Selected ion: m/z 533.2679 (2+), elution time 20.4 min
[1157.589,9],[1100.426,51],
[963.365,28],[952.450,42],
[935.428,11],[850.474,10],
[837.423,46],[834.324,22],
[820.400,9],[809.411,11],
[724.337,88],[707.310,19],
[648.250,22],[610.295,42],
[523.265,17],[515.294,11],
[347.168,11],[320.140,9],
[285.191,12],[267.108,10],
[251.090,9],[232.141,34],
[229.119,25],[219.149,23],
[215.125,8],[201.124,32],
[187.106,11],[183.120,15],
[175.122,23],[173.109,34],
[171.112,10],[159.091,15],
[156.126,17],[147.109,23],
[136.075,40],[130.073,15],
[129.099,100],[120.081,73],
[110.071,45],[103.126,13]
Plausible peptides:
- LDINSSNFR [99%]
Modifications: none
Molecular formula: C45H72N14O16
Precursor mass error: -3.6 ppm
Backbone bonds with an ion: 5 of 8
Specificity: one end was not made by the enzyme
Annotated peaks: 523.265: y4, 610.295: y5, 724.337: y6, 837.423: y7, 952.450: y8, 229.119: b2, 707.310: y6-NH3, 820.400: y7-NH3, 935.428: y8-NH3, 201.124: a2, 120.081: imm(F)

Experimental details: Peptides were generated by digestion with trypsin.